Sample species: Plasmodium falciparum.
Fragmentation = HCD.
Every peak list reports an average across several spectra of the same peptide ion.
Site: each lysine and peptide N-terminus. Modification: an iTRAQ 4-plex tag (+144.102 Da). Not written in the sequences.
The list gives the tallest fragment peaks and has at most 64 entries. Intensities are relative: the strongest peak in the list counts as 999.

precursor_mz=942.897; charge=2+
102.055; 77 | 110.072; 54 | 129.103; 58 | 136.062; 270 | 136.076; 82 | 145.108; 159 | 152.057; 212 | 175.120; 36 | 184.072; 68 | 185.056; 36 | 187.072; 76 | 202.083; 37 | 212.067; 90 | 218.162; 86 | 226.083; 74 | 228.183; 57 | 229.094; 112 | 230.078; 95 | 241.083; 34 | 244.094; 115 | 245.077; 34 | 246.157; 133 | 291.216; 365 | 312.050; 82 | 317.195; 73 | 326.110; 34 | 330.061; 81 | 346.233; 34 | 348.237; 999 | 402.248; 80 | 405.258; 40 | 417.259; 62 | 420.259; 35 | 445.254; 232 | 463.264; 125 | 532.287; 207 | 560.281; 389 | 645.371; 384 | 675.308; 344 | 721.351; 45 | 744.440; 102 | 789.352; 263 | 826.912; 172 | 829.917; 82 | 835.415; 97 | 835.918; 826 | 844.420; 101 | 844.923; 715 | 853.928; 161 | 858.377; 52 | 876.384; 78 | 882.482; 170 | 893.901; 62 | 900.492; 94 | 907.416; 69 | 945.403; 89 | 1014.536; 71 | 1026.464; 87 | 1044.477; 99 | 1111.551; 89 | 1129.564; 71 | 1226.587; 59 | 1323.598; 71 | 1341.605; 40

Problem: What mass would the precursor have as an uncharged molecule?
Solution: Take the m/z, subtract 1.00728, multiply what remains by 2, and you get 1883.779 Da.

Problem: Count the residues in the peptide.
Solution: 14 amino acid residues.

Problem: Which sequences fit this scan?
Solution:
1. TAQDDNSS[Phospho]VLS[Phospho]DGK (good)
2. TAQDDNS[Phospho]SVLS[Phospho]DGK (speculative)
These differ only in where the modification sits.

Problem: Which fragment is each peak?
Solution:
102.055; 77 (?) | 110.072; 54 (?) | 129.103; 58 (?) | 136.062; 270 (?) | 136.076; 82 (?) | 145.108; 159 (tag ion) | 152.057; 212 (?) | 175.120; 36 (?) | 184.072; 68 (internal NS-H2O) | 185.056; 36 (?) | 187.072; 76 (?) | 202.083; 37 (internal NS) | 212.067; 90 (?) | 218.162; 86 (a_1) | 226.083; 74 (?) | 228.183; 57 (?) | 229.094; 112 (?) | 230.078; 95 (internal DN) | 241.083; 34 (?) | 244.094; 115 (internal QD) | 245.077; 34 (?) | 246.157; 133 (b_1) | 291.216; 365 (y_1) | 312.050; 82 (?) | 317.195; 73 (b_2) | 326.110; 34 (?) | 330.061; 81 (?) | 346.233; 34 (?) | 348.237; 999 (y_2) | 402.248; 80 (?) | 405.258; 40 (?) | 417.259; 62 (a_3) | 420.259; 35 (?) | 445.254; 232 (b_3) | 463.264; 125 (y_3) | 532.287; 207 (y_4-H3PO4) | 560.281; 389 (b_4) | 645.371; 384 (y_5-H3PO4) | 675.308; 344 (b_5) | 721.351; 45 (?) | 744.440; 102 (y_6-H3PO4) | 789.352; 263 (b_6) | 826.912; 172 (?) | 829.917; 82 (?) | 835.415; 97 (?) | 835.918; 826 (?) | 844.420; 101 (?) | 844.923; 715 (?) | 853.928; 161 (?) | 858.377; 52 (b_7-H2O) | 876.384; 78 (b_7) | 882.482; 170 (?) | 893.901; 62 (?) | 900.492; 94 (?) | 907.416; 69 (?) | 945.403; 89 (b_8-H3PO4) | 1014.536; 71 (?) | 1026.464; 87 (?) | 1044.477; 99 (b_9-H3PO4) | 1111.551; 89 (?) | 1129.564; 71 (?) | 1226.587; 59 (?) | 1323.598; 71 (?) | 1341.605; 40 (?)

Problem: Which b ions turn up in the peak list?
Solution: b1, b2, b3, b4, b5, b6 and b7.

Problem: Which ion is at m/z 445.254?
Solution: Identity of m/z 445.254: b_3 - the first 3 residues (TAQ), charge 1+.

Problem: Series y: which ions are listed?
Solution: y1, y2 and y3.